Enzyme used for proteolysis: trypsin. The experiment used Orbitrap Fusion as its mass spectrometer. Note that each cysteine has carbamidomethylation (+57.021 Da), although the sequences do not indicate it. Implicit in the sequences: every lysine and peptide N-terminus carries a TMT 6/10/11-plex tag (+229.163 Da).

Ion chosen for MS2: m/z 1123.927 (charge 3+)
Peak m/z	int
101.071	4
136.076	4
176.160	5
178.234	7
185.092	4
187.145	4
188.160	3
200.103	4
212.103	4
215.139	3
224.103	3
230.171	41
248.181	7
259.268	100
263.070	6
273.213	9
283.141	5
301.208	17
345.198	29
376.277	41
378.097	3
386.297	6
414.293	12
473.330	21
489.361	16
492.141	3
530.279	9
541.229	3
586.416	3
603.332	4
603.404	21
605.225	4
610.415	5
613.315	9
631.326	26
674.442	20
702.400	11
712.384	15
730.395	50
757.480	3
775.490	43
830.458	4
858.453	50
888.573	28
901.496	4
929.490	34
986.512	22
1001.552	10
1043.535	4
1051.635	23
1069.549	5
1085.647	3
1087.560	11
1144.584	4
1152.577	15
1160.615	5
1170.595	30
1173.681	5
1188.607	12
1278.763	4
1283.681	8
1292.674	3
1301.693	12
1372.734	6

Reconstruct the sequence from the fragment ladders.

Precursor at m/z 1123.927 and 3+, hence neutral mass 3368.759 Da.

Beginning at water plus a proton (19.018), read the y ions from the C-terminus:
y1 376.277: +357.259 = K(+229.16)
y2 489.361: +113.084 = L/I
y3 603.404: +114.043 = N
y4 674.442: +71.038 = A
y5 775.490: +101.048 = T
y6 888.573: +113.083 = L/I
y7 1051.635: +163.062 = Y
y9 1278.763: +227.128 = a gap that may be A + R, or L/I + N, or Q + V (this step gives no order)
Step from the final y ion to the whole peptide (MH+): 2091.00 = unidentified residues

b-ion ladder, read starting at the N-terminus, from a single proton (1.007):
b1 345.198: +344.191 = perhaps D, after taking off the terminal +229.16
b3 530.279: +185.081 = a gap that may be A + N, or G + Q (this step gives no order)
b4 631.326: +101.047 = T
b5 730.395: +99.069 = V
b6 858.453: +128.058 = Q
b7 929.490: +71.037 = A
b8 986.512: +57.022 = G
b9 1087.560: +101.048 = T
b10 1188.607: +101.047 = T
b11 1301.693: +113.086 = L/I
b12 1372.734: +71.041 = A

Given the precursor mass, the b ion at 1372.734 and the y ion at 1278.763 break bonds that are 719.28 apart: unidentified residues

The steps fix [344.191][185.081]TVQAGTTLA[719.28][227.128]YLTANLK, where a mass stands for residues that they leave open. Read L as L or I.

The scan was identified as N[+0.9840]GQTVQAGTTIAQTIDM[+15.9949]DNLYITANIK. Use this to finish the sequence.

Gap 344.191 -> [+229.1629]-N[+0.9840] (344.190)
Gap 185.081 -> GQ (185.080)
Gap 719.28 -> QTIDM[+15.9949]D (719.280)
Gap 227.128 -> NL (227.127)
Its calculated mass is 3368.754 Da, and the precursor gives 3368.759.

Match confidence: 99%
Assigned peaks:
y1: 376.277
y2: 489.361
y3: 603.404
y4: 674.442
y5: 775.490
y6: 888.573
y7: 1051.635
y9: 1278.763
b1: 345.198
b3: 530.279
b4: 631.326
b5: 730.395
b6: 858.453
b7: 929.490
b8: 986.512
b9: 1087.560
b10: 1188.607
b11: 1301.693
b12: 1372.734
y5-H2O: 757.480
b4-H2O: 613.315
b5-H2O: 712.384
b9-H2O: 1069.549
b10-H2O: 1170.595
b11-H2O: 1283.681
a4: 603.332
a5: 702.400
a6: 830.458
a7: 901.496
a10: 1160.615
int(TI-CO): 187.145
int(QA): 200.103
int(TI): 215.139
int(DM[+15.9949]): 263.070
int(DM[+15.9949]D): 378.097
int(DM[+15.9949]DN): 492.141
imm(Q): 101.071
imm(Y): 136.076
cleaved tag: 230.171